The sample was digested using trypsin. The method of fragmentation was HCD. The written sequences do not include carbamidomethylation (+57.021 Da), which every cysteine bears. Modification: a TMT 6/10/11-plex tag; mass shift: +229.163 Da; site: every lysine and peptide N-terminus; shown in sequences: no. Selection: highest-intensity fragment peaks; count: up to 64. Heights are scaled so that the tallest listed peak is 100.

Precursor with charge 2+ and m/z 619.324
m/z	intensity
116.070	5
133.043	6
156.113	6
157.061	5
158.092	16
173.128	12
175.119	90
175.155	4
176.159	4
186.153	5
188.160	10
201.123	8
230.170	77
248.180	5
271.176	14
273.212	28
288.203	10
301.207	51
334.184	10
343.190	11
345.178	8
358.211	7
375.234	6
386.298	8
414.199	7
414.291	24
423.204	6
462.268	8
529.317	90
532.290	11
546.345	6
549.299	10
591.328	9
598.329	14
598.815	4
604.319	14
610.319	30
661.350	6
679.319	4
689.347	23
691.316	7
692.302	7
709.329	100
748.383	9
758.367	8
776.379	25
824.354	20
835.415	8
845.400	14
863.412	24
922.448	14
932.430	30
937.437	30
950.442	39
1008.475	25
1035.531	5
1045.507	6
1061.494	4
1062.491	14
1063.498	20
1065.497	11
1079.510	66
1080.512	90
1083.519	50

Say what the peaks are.
imm. C(cam)	133.04
y1-NH3	158.09
int SI-CO	173.13
y1	175.12
int SI	201.12
cleaved tag	230.17
y2-NH3	271.18
a1	273.21
y2	288.20
b1	301.21
y3-NH3	358.21
y3	375.23
a2	386.30
b2	414.29
y4	462.27
b3	529.32
y5	549.30
parent-H2O²⁺	610.32
a4	661.35
b4	689.35
y6-H2O	691.32
y6-NH3	692.30
y6	709.33
a5	748.38
b5-H2O	758.37
b5	776.38
y7	824.35
a6	835.42
b6-H2O	845.40
b6	863.41
a7	922.45
b7-H2O	932.43
y8	937.44
b7	950.44

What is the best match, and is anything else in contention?
ALDCSSSIR
Probability: 0.99